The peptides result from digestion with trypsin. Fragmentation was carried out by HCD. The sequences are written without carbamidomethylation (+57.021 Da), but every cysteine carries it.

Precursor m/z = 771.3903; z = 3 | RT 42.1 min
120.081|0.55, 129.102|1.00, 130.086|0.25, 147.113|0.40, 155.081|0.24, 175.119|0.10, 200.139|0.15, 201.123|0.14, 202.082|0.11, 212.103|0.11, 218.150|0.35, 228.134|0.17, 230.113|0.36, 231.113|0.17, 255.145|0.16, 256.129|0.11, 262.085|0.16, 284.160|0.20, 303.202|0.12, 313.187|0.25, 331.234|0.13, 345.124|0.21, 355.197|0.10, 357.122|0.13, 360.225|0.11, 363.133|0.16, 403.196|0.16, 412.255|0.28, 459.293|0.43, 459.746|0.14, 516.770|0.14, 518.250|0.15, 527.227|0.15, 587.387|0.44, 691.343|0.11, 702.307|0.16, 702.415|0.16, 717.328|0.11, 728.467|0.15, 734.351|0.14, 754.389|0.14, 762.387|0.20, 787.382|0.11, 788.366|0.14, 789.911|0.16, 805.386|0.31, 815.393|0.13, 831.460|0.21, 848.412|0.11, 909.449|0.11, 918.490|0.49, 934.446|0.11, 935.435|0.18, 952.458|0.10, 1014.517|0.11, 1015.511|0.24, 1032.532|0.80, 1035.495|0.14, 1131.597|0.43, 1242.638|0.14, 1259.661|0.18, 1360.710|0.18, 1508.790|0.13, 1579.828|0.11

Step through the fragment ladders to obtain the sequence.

A neutral mass of 2311.149 Da follows from the precursor at m/z 771.3903 with charge 3+.

Series: y; read from: C-terminus; start: water plus a proton (19.018):
y1 147.113: +128.095 = K
y2 218.150: +71.037 = A
y3 331.234: +113.084 = L/I
y? 459.293: +128.059 = possibly Q, or A + G (order not shown)
y? 587.387: +128.094 = K
y? 702.415: +115.028 = D
y? 831.460: +129.045 = E
y? 918.490: +87.030 = S
y? 1032.532: +114.042 = N
y? 1131.597: +99.065 = V
y? 1259.661: +128.064 = Q
y? 1360.710: +101.049 = T
Step from the final y ion to the whole peptide (MH+): 951.45 = unidentified residues

b ions: N-terminus first, starting mass one proton (1.007):
b? 734.351: +733.344 = unidentified residues
b? 805.386: +71.035 = A
b? 952.458: +147.072 = F

What the steps support is {733.344}AFTQVNSEDK{128.059}LAK; they leave the rest open. L is written for L/I.

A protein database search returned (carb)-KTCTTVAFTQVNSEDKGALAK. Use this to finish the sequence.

733.344 = (carb)-KTC(cam)TTV (calculated 733.343)
128.059 = GA (calculated 128.059)
Whole peptide: calculated 2311.148 Da, measured 2311.149.

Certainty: very high
Interpreted peaks:
147.113,y1+
218.150,y2+
331.234,y3+
459.293,y5+
587.387,y6+
702.415,y7+
831.460,y8+
918.490,y9+
459.746,y9++
1032.532,y10+
516.770,y10++
1131.597,y11+
1259.661,y12+
1360.710,y13+
754.389,y14++
789.911,y15++
734.351,b6+
805.386,b7+
403.196,b7++
952.458,b8+
129.102,y1-H2O+
130.086,y1-NH3+
200.139,y2-H2O+
201.123,y2-NH3+
1014.517,y10-H2O+
1015.511,y10-NH3+
1242.638,y12-NH3+
255.145,b2-H2O+
256.129,b2-NH3+
717.328,b6-NH3+
787.382,b7-H2O+
788.366,b7-NH3+
934.446,b8-H2O+
935.435,b8-NH3+
1035.495,b9-H2O+
518.250,b9-H2O++
202.082,int. NS
212.103,int. TQ-H2O
228.134,int. QV
230.113,int. TQ
262.085,int. TC
313.187,int. GALA
345.124,int. TCT-H2O
363.133,int. TCT
120.081,imm(F)